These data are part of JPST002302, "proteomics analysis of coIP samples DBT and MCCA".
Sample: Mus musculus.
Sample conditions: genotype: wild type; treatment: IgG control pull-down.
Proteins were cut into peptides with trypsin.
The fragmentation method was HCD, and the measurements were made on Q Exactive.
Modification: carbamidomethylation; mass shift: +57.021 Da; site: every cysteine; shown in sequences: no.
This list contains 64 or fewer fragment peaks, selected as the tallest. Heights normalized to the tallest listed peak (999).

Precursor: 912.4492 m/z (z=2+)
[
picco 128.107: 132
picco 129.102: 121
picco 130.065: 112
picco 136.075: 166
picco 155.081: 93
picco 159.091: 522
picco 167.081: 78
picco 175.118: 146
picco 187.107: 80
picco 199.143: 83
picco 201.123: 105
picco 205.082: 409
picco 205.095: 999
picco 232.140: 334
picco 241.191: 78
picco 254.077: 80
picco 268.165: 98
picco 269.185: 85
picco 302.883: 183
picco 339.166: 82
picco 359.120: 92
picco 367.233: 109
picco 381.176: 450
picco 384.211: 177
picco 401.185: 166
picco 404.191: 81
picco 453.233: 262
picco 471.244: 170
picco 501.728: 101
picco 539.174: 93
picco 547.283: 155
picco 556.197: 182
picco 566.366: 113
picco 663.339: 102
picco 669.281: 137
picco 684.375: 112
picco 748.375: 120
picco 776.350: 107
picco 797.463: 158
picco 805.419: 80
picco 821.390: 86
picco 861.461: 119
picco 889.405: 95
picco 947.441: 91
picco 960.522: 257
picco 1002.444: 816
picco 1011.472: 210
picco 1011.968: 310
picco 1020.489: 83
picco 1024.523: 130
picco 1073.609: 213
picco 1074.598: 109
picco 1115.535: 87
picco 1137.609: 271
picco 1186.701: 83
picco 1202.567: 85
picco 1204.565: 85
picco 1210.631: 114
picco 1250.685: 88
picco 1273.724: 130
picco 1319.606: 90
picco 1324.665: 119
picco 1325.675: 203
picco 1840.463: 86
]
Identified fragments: 175.118: y1 | 748.375: y6 | 861.461: y7 | 1024.523: y8 | 1137.609: y9 | 1250.685: y10 | 359.120: b3 | 684.375: y6-CH4SO | 797.463: y7-CH4SO | 960.522: y8-CH4SO | 1073.609: y9-CH4SO | 1273.724: y11-CH4SO | 254.077: b2-H2O | 556.197: b5-H2O | 669.281: b6-H2O | 136.075: Y immonium
Best candidate: [Acetyl]-DNSQSILYLQM[Oxidation]NALR (confidence 35%) or something else (confidence 65%)
Precursor neutral mass: 1822.884 Da